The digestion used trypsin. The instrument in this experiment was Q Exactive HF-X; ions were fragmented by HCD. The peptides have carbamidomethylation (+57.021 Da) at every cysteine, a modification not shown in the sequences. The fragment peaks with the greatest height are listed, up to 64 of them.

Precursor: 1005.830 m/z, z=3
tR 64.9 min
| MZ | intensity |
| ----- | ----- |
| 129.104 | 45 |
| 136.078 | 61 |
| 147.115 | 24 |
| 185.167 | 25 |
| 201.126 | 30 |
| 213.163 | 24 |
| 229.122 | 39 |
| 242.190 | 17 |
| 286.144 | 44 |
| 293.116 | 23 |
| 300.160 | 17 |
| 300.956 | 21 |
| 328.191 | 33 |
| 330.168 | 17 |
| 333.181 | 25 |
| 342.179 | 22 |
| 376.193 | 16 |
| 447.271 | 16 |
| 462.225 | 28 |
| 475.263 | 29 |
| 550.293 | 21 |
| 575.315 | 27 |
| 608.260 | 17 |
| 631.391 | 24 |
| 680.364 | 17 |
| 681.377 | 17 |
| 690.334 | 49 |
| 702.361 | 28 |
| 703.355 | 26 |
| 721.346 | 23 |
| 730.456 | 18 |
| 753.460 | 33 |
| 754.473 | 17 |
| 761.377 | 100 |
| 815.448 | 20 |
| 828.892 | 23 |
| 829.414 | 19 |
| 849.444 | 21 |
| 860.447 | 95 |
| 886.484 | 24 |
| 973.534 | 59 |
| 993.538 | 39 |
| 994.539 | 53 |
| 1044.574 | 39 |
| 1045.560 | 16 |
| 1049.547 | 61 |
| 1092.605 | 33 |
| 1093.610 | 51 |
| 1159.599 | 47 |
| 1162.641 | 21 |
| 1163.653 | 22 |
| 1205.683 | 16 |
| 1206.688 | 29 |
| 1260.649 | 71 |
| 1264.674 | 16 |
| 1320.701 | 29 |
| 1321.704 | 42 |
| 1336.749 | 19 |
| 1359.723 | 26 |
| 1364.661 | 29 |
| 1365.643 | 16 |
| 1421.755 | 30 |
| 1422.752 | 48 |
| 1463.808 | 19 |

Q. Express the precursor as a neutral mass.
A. 3014.468 Da, from (m/z − 1.00728) × 3.

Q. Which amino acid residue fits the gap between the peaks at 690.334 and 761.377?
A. A gap of 71.043 fits alanine (A), residue mass 71.037.

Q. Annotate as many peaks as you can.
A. y7+ 761.38 | y8+ 860.45 | y12+ 1260.65 | immonium Y 136.08 | y9+ 973.53 | y6+ 690.33 | y11+ 1159.60 | y1-H2O+ 129.10 | internal VAD 286.14 | y10+ 1044.57 | b2+ 229.12 | a2+ 201.13 | b12+ 1364.66 | y4+ 462.23 | y5+ 575.32 | y13+ 1359.72 | y3+ 333.18 | internal LV-CO 185.17 | internal LV 213.16 | y1+ 147.12 | internal YE 293.12 | b6+ 721.35 | b14++ 828.89 | b7+ 849.44 | internal DAL 300.16 | b3+ 330.17 | y13++ 680.36 | b5+ 608.26 | internal LK 242.19

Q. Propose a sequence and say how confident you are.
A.
#1 VETYDLKPEMSAYEVTDALVADIEADK, probability 99%

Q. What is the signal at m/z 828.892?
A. The peak at m/z 828.892 is the ion b14++, which here means the first 14 residues (VETYDLKPEMSAYE), charge 2+.